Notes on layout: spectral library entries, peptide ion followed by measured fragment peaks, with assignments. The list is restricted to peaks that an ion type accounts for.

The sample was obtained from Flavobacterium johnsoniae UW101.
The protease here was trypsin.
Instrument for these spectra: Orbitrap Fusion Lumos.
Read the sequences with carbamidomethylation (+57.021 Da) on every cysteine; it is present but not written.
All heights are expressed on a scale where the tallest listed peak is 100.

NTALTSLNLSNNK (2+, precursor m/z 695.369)
129.102 10 y(1)-H2O
147.113 4 y(1)
188.103 34 a(2)
198.087 33 b(2)-H2O
199.071 14 b(2)-NH3
216.098 100 b(2)
259.139 7 a(3)
269.125 17 b(3)-H2O
287.135 33 b(3)
315.166 7 internal-SLN
358.172 6 y(3)-NH3
375.199 14 y(3)
400.219 6 b(4)
462.231 44 y(4)
575.316 12 y(5)
689.359 21 y(6)
802.442 12 y(7)
889.475 29 y(8)
990.522 58 y(9)
1103.605 29 y(10)
1174.644 17 y(11)
Estimated confidence: 99%

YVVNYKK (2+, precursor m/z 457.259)
129.101 47 y(1)-H2O
130.085 8 y(1)-NH3
136.075 100 imm. Y
147.112 14 y(1)
199.143 3 internal-VV
214.118 17 internal-VN
235.143 72 a(2)
250.117 7 internal-NY-CO
257.196 3 y(2)-H2O
263.138 13 b(2)
275.207 11 y(2)
278.112 5 internal-NY
292.164 20 internal-YK
313.186 7 internal-VVN
326.194 3 y(5)²⁺
377.181 5 internal-VNY
438.270 10 y(3)
552.314 13 y(4)
651.380 53 y(5)
750.447 14 y(6)
Estimated confidence: 99%